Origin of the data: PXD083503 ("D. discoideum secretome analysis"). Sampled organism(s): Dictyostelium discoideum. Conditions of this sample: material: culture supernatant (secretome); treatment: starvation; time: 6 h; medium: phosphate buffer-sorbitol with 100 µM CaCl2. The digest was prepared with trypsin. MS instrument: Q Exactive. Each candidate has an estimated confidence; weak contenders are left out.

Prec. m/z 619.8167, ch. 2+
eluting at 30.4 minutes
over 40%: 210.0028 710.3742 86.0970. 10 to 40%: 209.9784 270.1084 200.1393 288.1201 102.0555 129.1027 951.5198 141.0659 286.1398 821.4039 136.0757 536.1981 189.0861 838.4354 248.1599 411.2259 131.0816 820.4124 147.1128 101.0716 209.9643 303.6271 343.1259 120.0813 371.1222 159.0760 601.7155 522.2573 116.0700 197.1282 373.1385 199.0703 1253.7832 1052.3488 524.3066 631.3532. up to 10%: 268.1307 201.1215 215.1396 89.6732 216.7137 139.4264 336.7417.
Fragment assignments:
immonium L/I 86.0970
immonium Q 101.0716
immonium E 102.0555
y1-H2O+ 129.1027
a2+ 131.0816
immonium Y 136.0757
b2-H2O+ 141.0659
y1+ 147.1128
b2+ 159.0760
y2+ 248.1599
b3-H2O+ 270.1084
b3+ 288.1201
y3+ 411.2259
y4+ 524.3066
y6+ 710.3742
y7-H2O+ 820.4124
y7-NH3+ 821.4039
y7+ 838.4354
y8+ 951.5198
Rank 1: ASELQGELYTK
Estimated confidence: 99%
Modified residues: none; Calculated monoisotopic mass: 1237.6190 Da; Precursor mass error: -0.1 ppm; Explained intensity: 48%; Bond coverage: 8 of 10; Protein: Vacuolin-A (vacA, O15706); Order not shown by the fragments: A1-S2, G6-E7